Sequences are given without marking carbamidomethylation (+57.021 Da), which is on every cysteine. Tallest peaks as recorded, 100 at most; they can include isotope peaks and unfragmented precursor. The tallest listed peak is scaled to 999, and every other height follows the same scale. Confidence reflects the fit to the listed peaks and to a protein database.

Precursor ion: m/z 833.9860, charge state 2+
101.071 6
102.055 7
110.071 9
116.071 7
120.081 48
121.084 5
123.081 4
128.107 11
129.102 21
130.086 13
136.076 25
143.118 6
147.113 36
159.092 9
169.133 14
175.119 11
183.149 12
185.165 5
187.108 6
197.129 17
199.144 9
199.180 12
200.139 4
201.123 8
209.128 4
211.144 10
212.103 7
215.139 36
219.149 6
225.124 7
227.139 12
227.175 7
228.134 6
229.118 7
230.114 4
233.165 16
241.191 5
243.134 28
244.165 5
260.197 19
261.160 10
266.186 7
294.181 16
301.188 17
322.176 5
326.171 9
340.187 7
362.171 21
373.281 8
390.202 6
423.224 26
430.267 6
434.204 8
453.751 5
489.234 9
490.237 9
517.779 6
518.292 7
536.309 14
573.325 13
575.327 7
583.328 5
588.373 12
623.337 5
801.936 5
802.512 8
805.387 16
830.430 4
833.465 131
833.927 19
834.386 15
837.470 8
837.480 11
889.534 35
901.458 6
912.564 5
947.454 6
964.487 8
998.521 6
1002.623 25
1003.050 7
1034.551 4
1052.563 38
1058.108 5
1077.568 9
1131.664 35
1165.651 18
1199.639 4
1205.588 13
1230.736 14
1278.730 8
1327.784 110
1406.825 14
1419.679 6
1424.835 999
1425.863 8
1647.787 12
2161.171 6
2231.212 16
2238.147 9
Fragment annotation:
* 147.113 = y1+ +K
* 260.197 = y2+ +L
* 373.281 = y3+ +I
* 588.373 = y5+ +SQ
* 889.534 = y8+ +STL
* 1002.623 = y9+ +L
* 1131.664 = y10+ +E
* 1230.736 = y11+ +V
* 1327.784 = y12+ +P
* 1424.835 = y13+ +P
* 243.134 = b2+ +EL
* 340.187 = b3+ +P
* 536.309 = b5+ +PV
* 129.102 = y1-H2O+
* 130.086 = y1-NH3+
* 1406.825 = y13-H2O+
* 225.124 = b2-H2O+
* 322.176 = b3-H2O+
* 102.055 = a1+
* 215.139 = a2+
* 169.133 = internal-PV-CO
* 183.149 = internal-LP-CO
* 197.129 = internal-PV
* 199.180 = internal-IL-CO
* 201.123 = internal-LS
* 211.144 = internal-LP
* 227.175 = internal-IL
* 229.118 = internal-VE
* 294.181 = internal-PPV
* 326.171 = internal-PVE
* 423.224 = internal-PPVE
* 623.337 = internal-PPVELS
* 101.071 = Imm-Q
Rank 1: ELPPVELSTLSQILK
Est. probability: 0.99
Not ruled out: none
Theoretical neutral mass: 1665.9553 Da
Explained intensity: 67%
Backbone bonds with an ion: 10 of 14
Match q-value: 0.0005
Source protein: Uncharacterized protein LOC107829856 isoform X1 (LOC107829856, A0AC58TIV6)
Protein positions: 138-152
Observed mass: 1665.957 Da

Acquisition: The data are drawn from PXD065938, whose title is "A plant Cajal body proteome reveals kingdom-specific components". Organism(s): Nicotiana benthamiana. Sample details: material: leaf nuclear fractions and isolated Cajal bodies; extract: fluorescence-activated sorted nuclei and particles, crosslink reversed; method: label-free, Orbitrap Exploris 480, top20 HCD; pooled peak list. The peptides result from digestion with trypsin. The software merged each recognised isotope cluster into one peak at charge 1.